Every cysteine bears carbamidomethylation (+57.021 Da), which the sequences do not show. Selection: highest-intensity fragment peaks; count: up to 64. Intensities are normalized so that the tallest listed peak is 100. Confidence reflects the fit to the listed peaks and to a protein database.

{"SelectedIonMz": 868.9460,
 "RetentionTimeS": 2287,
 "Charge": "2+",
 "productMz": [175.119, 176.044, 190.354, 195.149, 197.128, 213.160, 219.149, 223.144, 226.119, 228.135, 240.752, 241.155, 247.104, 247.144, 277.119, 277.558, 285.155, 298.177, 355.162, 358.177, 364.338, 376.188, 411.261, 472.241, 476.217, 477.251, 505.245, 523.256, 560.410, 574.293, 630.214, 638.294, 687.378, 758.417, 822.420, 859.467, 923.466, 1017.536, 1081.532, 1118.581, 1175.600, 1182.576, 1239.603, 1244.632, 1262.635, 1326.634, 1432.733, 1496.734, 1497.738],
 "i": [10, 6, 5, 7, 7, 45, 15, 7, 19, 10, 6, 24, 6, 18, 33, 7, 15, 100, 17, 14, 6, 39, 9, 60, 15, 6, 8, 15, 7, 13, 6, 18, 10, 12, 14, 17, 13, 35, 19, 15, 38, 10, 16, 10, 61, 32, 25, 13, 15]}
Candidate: [+42.0106]-VVGLSGTGTTALTTNM[+15.9949]R, probability 0.80
Annotation: b3 at 298.177, y13-CH4SO at 1262.635, a2 at 213.160, y12-CH4SO at 1175.600, y10-CH4SO at 1017.536, y13 at 1326.634, y15-CH4SO at 1432.733, b2 at 241.155, y10 at 1081.532, y5 at 638.294, y8-CH4SO at 859.467, y12 at 1239.603, y15 iso1 at 1497.738, y11-CH4SO at 1118.581, y7 at 822.420, y15 at 1496.734, y8 at 923.466, y5-CH4SO at 574.293, y7-CH4SO at 758.417, y6-CH4SO at 687.378, y11 at 1182.576, y1 at 175.119, b4 at 411.261, b2-H2O at 223.144

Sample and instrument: The sample is from Flavobacterium johnsoniae UW101. Recorded for this sample: strain: UW101; extract: SDS-PAGE gel bands, trypsin digest. Proteins were digested with trypsin. The mass spectrometer was Orbitrap Fusion Lumos.